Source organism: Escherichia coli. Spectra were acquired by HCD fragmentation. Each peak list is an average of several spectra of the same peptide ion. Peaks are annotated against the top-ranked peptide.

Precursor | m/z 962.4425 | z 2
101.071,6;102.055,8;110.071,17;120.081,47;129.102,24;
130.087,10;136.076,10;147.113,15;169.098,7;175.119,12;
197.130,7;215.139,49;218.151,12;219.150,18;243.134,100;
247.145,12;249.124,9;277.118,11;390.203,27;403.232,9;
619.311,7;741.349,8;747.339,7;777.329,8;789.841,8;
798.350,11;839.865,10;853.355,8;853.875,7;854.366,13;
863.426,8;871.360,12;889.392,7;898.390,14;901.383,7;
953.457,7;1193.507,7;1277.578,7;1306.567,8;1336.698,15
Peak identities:
  147.11 y1
  218.15 y2
  403.23 y4
  619.31 y6
  863.43 y8
  1306.57 y11
  243.13 b2
  390.20 b3
  129.10 y1-H2O
  130.09 y1-NH3
  215.14 a2
  219.15 int(FV-CO)
  247.15 int(FV)
  249.12 int(EF-CO)
  277.12 int(EF)
  101.07 imm(Q)
  102.06 imm(E)
  120.08 imm(F)
  136.08 imm(Y)
Proposed sequence: IEFVEIYEPFSEGQAK and a potassium ion in place of a proton (+37.956 Da), position not fixed by the fragments
Probability: 99%
Species: Escherichia coli